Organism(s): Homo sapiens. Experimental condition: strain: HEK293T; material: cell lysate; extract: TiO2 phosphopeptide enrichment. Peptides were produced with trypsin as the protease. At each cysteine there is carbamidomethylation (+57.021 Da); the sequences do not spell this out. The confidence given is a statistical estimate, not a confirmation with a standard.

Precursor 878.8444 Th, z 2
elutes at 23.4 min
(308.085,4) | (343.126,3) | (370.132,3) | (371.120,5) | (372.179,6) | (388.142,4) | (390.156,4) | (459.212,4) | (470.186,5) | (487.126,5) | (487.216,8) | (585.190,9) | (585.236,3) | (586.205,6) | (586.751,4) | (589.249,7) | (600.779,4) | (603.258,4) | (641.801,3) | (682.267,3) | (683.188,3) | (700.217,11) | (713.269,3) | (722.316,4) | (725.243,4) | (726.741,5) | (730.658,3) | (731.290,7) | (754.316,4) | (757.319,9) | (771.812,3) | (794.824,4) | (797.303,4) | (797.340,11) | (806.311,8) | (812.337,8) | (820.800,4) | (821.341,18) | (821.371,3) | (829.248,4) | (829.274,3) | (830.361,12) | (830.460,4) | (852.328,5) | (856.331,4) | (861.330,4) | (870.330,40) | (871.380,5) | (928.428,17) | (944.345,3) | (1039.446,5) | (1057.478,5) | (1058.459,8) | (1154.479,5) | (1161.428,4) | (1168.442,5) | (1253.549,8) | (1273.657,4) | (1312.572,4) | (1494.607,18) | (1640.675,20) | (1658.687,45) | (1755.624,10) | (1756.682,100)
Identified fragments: 585.236 is b4, 731.290 is y7-H3PO4, 812.337 is y13-H2O 2+, 821.341 is y13 2+, 829.274 is y7, 870.330 is p-NH3 2+, 928.428 is b7, 1039.446 is b8-H2O, 1057.478 is b8, 1312.572 is b11-H3PO4
Call: DY(ph)LLLVMEGT(ph)DDGR
Chance of being right: 75%
Lower-ranked matches: DY(ph)LLLMVEGT(ph)DDGR, probability 15%